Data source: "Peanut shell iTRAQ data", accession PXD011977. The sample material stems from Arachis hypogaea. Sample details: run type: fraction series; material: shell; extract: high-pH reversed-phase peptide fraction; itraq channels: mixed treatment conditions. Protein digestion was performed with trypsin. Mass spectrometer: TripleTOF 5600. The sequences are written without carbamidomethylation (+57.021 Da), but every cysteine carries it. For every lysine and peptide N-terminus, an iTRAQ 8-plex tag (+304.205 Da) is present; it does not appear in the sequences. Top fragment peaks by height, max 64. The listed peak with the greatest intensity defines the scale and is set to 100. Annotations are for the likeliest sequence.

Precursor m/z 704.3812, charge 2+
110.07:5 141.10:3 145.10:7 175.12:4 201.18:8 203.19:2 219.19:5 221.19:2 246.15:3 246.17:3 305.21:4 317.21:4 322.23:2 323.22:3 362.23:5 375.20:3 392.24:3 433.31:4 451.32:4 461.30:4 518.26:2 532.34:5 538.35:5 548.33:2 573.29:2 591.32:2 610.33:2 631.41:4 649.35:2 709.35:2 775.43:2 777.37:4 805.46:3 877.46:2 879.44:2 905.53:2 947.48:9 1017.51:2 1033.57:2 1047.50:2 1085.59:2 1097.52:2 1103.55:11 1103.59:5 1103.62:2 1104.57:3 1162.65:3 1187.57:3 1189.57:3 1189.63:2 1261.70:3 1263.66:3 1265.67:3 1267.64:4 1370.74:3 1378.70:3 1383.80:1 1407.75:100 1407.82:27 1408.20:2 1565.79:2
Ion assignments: [(175.12, "y1 +R"), (375.20, "y3 +EA"), (777.37, "y7"), (947.48, "y9 +AV"), (362.23, "b1 +G"), (461.30, "b2 +V"), (532.34, "b3 +A"), (631.41, "b4 +V"), (805.46, "b6 +SS"), (1033.57, "b8 +VE"), (433.31, "a2"), (305.21, "tag ion")]
Rank 1: GVAVSSVEEAR (high)
Molecular formula: C52[13C]7H102N17[15N]O21
Calculated monoisotopic mass: 1406.7672 Da
Mass error: -13.7 ppm
Intensity explained: 16%
Backbone bonds with an ion: 7 of 10
Observed mass: 1406.748 Da